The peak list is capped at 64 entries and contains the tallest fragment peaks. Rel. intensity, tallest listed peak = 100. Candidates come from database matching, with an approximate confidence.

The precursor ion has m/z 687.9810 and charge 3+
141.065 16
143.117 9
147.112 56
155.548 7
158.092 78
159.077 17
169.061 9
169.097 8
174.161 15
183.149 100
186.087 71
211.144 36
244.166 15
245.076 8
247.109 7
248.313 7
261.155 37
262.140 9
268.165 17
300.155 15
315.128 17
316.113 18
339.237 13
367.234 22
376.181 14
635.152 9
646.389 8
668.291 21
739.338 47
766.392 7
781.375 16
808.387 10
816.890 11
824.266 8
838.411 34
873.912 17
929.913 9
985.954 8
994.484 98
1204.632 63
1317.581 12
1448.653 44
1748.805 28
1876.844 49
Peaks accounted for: 147.112 -> y1+ +K, 262.140 -> y2+ +N[Deamidated], 668.291 -> y12++, 1448.653 -> y13+ +L, 781.375 -> y14++ +L, 816.890 -> y15++ +A, 1876.844 -> y17+ +ED, 186.087 -> b2+ +NA, 315.128 -> b3+ +E, 1317.581 -> y12-H2O+, 808.387 -> y15-NH3++, 929.913 -> y17-H2O++, 169.061 -> b2-NH3+, 158.092 -> a2+, 300.155 -> DAL internal, 316.113 -> AED internal
Proposed sequence: NAEDALLDITREDGGDDN[Deamidated]K, 50%
Observed mass: 2060.921 Da

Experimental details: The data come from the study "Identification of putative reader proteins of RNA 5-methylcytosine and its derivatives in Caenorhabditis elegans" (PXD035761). In terms of species, the sample is from Caenorhabditis elegans. The sample: material: whole worm lysate, RNA bait pulldown; time: gravid adult; medium: NGM plates with E. coli HB101. The digestion used trypsin. Instrument = Q Exactive. The software merged each recognised isotope cluster into one peak at charge 1.